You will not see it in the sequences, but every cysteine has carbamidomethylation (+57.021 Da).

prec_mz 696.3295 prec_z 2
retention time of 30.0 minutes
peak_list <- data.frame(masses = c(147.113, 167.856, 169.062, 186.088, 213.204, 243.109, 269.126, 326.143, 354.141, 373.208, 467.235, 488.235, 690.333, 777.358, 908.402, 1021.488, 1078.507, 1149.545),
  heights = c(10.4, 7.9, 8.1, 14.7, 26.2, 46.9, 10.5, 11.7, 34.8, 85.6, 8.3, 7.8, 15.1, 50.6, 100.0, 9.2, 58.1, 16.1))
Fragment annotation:
ion	m/z
y1	147.11
y3	373.21
y4	488.24
y6	690.33
y7	777.36
y8	908.40
y9	1021.49
y10	1078.51
y11	1149.55
b2	186.09
b3	243.11
b2-NH3	169.06
b5-NH3	354.14
Best hit: ANGAGIMSTTDPEK [99%]
Modifications: none
Molecular formula: C56H94N16O23S
Precursor error: +3.3 ppm
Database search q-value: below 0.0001
Protein's organism: Brucella abortus

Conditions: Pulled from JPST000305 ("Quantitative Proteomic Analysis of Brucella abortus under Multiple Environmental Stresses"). Sampled organism(s): Brucella abortus. Cells were washed, sonicated in lysis buffer, then proteins were reduced, alkylated and trypsin-digested in solution. Nano-LC C18, 195 min gradient, Q Exactive HF, data-dependent top-15 HCD, label-free quantification with Proteome Discoverer/SEQUEST. Experimental condition: strain: 104-M; material: cells. Digestion was done with trypsin.